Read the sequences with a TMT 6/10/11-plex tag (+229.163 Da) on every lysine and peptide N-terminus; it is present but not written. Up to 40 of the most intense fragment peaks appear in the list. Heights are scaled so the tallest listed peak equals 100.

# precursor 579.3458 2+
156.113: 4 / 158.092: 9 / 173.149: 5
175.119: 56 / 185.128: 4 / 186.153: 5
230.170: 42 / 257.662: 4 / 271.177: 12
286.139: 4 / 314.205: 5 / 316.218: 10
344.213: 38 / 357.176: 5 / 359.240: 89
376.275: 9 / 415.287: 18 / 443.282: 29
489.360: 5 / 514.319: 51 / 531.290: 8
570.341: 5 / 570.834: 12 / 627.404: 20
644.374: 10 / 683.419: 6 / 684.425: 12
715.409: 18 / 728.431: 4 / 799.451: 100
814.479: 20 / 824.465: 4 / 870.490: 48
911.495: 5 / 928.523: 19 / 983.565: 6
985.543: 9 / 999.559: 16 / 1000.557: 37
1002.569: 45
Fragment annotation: 175.119 is y1, 359.240 is y3, 531.290 is y5, 644.374 is y6, 715.409 is y7, 814.479 is y8, 344.213 is b1, 443.282 is b2, 514.319 is b3, 627.404 is b4, 684.425 is b5, 799.451 is b6, 870.490 is b7, 983.565 is b8, 158.092 is y1-NH3, 271.177 is y2-NH3, 316.218 is a1, 415.287 is a2, 570.341 is precursor-H2O^2, 570.834 is precursor-NH3^2, 185.128 is int(AL), 286.139 is int(LGD), 357.176 is int(ALGD), 230.170 is tag ion
First choice: NVALGDAIR
Estimated confidence: very strong, 99%
Modified residues: only the fixed ones | Calculated monoisotopic mass: 1156.6767 Da | Precursor error: +0.3 ppm | Bonds covered: 8 of 8 | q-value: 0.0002 | Neutral mass: 1156.677 Da

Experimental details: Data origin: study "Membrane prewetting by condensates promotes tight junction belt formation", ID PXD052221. The sample is from Canis lupus familiaris. Conditions of this sample: strain: MDCK-II. The proteins were cleaved with trypsin. MS/MS acquired on Orbitrap Fusion Lumos.